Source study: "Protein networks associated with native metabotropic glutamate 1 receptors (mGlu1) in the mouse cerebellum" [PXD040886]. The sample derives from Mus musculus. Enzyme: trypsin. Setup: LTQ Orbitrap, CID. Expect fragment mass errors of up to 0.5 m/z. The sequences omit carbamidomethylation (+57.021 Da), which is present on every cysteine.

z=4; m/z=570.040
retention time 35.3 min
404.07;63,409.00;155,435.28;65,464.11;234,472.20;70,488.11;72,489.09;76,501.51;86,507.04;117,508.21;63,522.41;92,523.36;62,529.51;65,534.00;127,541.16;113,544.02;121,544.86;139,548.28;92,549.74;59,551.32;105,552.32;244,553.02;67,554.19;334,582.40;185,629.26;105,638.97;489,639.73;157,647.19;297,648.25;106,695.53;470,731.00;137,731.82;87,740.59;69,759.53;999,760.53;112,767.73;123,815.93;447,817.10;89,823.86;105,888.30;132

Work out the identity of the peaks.
541.16  y5
472.20  y8(2+) +HHQ
638.97  y11(2+) +FSV
695.53  y12(2+) +L
464.11  y12(3+)
731.00  y13(2+) +A
759.53  y14(2+) +G
815.93  y15(2+) +I
534.00  b5
647.19  b6 +I
888.30  b9 +IGA
648.25  b6 13C

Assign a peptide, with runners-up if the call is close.
M(ox)DGDVIIGALFSVHHQPPAEK
How sure: almost certain
Alternative assignments: nothing close

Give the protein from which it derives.
Metabotropic glutamate receptor 1 (Grm1, P97772), residues 41 to 61.

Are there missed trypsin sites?
No missed sites.

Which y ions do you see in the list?
y5, y8, y11, y12, y13, y14 and y15.